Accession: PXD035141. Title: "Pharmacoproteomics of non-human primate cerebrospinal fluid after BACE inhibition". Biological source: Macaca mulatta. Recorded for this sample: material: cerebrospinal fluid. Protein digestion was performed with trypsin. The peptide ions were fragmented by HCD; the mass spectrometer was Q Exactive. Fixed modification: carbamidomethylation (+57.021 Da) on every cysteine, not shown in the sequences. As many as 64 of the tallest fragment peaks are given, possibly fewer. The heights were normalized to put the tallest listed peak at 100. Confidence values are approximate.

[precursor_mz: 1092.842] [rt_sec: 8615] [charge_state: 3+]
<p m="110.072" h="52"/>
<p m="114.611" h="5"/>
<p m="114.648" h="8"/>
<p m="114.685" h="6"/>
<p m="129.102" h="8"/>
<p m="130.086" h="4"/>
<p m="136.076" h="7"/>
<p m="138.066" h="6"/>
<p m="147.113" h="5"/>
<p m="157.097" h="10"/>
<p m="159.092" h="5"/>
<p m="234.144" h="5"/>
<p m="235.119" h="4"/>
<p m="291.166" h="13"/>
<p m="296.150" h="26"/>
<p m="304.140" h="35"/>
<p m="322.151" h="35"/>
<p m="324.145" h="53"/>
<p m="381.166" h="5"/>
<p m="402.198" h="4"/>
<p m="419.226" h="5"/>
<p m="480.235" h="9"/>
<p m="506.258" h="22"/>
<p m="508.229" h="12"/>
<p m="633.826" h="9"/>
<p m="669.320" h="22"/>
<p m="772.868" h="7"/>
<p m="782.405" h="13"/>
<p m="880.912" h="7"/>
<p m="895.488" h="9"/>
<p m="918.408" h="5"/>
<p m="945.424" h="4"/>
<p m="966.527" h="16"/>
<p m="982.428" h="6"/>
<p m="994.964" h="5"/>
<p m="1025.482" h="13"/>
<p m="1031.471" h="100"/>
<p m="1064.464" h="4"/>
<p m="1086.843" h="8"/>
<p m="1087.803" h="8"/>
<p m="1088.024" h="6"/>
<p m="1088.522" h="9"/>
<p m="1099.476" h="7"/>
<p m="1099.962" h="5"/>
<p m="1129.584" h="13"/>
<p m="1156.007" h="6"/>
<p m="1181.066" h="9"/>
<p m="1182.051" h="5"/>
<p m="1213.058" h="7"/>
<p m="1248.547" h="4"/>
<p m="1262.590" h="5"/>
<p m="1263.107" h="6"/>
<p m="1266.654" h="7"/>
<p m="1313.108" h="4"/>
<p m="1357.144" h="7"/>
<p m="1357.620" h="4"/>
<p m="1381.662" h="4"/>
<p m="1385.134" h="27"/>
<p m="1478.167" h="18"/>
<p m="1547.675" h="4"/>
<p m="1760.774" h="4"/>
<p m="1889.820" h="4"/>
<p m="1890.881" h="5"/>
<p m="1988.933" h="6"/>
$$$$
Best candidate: SPHWGSTYSVSVVETDYDHYALLYSQGSK - secure
Modified residues: none
Molecular formula: C148H210N36O49
Intensity explained: 71%
Bond coverage: 22 of 28
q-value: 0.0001
Neutral mass: 3275.504 Da
Order taken from the database: S1-H3, G5-S6, S9-V10, S11-V12, T15-D16
Matched peaks: {"internal HW": 324.145, "imm H": 110.072, "b3": 322.151, "b3-H2O": 304.140, "y25²⁺": 1385.134, "internal HW-CO": 296.150, "y5": 506.258, "y6": 669.320, "y26²⁺": 1478.167, "y9": 966.527, "y7": 782.405, "y3": 291.166, "y10": 1129.584, "b4": 508.229, "a2": 157.097, "y19²⁺+i": 1088.522, "y8": 895.488, "y11²⁺": 633.826, "y21²⁺": 1181.066, "a4": 480.235, "y1-H2O": 129.102, "precursor-H2O³⁺": 1086.843, "y15²⁺": 880.912, "y13²⁺": 772.868, "imm Y": 136.076, "y11": 1266.654, "b20²⁺": 1156.007, "y19²⁺": 1088.024, "y17": 1988.933, "y1": 147.113, "y4": 419.226, "y17²⁺": 994.964, "y2": 234.144, "imm W": 159.092, "y22²⁺": 1262.590, "internal HWG": 381.166, "y12": 1381.662, "y4-NH3": 402.198, "internal PH": 235.119, "y16": 1889.820, "y23²⁺": 1313.108, "y1-NH3": 130.086, "y16²⁺": 945.424}